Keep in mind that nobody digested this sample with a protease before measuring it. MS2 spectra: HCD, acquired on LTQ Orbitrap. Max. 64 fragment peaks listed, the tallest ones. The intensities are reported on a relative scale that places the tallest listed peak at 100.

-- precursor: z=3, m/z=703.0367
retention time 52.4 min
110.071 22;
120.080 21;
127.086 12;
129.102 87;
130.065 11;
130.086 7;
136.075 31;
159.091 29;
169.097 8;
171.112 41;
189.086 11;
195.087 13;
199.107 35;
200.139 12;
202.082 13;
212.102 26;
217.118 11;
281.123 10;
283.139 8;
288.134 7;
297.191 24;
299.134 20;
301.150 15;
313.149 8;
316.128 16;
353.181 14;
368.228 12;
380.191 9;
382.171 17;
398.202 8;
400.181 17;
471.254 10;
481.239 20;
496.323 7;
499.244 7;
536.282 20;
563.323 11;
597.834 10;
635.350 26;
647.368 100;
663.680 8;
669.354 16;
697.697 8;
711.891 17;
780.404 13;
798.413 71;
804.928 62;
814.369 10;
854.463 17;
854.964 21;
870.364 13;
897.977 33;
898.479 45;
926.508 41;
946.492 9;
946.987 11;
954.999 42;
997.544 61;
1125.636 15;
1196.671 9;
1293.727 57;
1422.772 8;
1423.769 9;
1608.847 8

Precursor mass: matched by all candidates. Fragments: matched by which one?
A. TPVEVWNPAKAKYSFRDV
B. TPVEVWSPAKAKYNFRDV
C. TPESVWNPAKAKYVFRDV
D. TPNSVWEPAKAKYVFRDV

Final answer: D, TPNSVWEPAKAKYVFRDV. Per candidate, the matched b and y ions number 3 for A, 4 for B, 13 for C and 22 for D.

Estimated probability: 99%
What each peak is: 120.080 -> immonium F, 136.075 -> immonium Y, 159.091 -> immonium W, 169.097 -> internal PA, 171.112 -> a2, 199.107 -> b2, 200.139 -> internal AK, 202.082 -> internal NS, 212.102 -> internal PN, 281.123 -> internal PNS-H2O, 283.139 -> internal NSV-H2O, 288.134 -> internal WE-CO, 297.191 -> internal PAK, 299.134 -> internal PNS, 301.150 -> internal NSV, 313.149 -> b3, 316.128 -> internal WE, 368.228 -> internal PAKA, 382.171 -> b4-H2O, 398.202 -> internal PNSV, 400.181 -> b4, 471.254 -> a5, 481.239 -> b5-H2O, 496.323 -> internal PAKAK, 499.244 -> b5, 536.282 -> y4, 563.323 -> y9 2+, 635.350 -> y5, 647.368 -> y11 2+, 669.354 -> y17 3+, 711.891 -> y12 2+, 780.404 -> y6-H2O, 798.413 -> y6, 804.928 -> y13 2+, 814.369 -> b7, 854.463 -> y14 2+, 854.964 -> y14 2+ M+1, 897.977 -> y15 2+, 898.479 -> y15 2+ M+1, 926.508 -> y7, 946.492 -> y16-NH3 2+, 946.987 -> y16-NH3 2+ M+1, 954.999 -> y16 2+, 997.544 -> y8, 1125.636 -> y9, 1196.671 -> y10, 1293.727 -> y11, 1422.772 -> y12, 1423.769 -> y12 M+1, 1608.847 -> y13